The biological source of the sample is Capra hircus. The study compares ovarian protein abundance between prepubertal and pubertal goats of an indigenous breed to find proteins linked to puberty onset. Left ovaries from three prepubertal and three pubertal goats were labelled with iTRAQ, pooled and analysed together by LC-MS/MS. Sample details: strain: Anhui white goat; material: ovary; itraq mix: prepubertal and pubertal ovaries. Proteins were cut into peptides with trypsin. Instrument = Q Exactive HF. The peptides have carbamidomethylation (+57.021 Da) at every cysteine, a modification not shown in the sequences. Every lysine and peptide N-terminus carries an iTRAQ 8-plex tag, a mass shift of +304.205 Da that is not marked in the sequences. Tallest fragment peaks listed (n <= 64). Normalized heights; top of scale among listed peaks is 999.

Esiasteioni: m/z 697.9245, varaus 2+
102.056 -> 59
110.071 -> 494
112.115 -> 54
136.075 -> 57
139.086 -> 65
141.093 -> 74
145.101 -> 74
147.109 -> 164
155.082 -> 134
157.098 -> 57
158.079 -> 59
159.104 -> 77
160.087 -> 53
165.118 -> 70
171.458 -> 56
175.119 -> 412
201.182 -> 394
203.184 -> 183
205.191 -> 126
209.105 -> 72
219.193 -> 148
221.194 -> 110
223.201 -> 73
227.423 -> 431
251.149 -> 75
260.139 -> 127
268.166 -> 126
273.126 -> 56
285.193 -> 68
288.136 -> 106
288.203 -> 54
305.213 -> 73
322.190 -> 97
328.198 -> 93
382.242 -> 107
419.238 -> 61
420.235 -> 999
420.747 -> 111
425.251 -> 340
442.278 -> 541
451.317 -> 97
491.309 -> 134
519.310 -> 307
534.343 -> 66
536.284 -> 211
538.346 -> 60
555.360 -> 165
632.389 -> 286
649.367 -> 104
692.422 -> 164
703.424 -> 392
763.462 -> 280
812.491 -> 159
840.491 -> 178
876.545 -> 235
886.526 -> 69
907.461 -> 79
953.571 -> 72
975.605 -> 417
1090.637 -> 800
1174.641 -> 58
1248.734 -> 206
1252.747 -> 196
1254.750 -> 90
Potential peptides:
  DVLAHLPGLR (confident)
Mods: only the fixed ones
Formula: C56[13C]7H107N18[15N]O16
Theoretical neutral mass: 1393.8348 Da
Precursor mass error: -0.3 ppm
Matched intensity: 57%
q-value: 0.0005
Source protein: Trophoblast glycoprotein (TPBG, A0A452DNH6)
Residues whose order the peaks leave open: P7-G8
Peaks accounted for: 110.07: imm. H; 155.08: int PG; 175.12: y1; 209.11: int AH; 251.15: int HL; 268.17: int LPG; 288.20: y2; 305.21: whole tag; 322.19: int LAH; 328.20: y3-NH3; 419.24: int AHLP; 420.24: b1; 420.75: b5 2+; 425.25: y4-NH3; 442.28: y4; 491.31: a2; 519.31: b2; 555.36: y5; 632.39: b3; 692.42: y6; 703.42: b4; 763.46: y7; 812.49: a5; 840.49: b5; 876.55: y8; 953.57: b6; 975.61: y9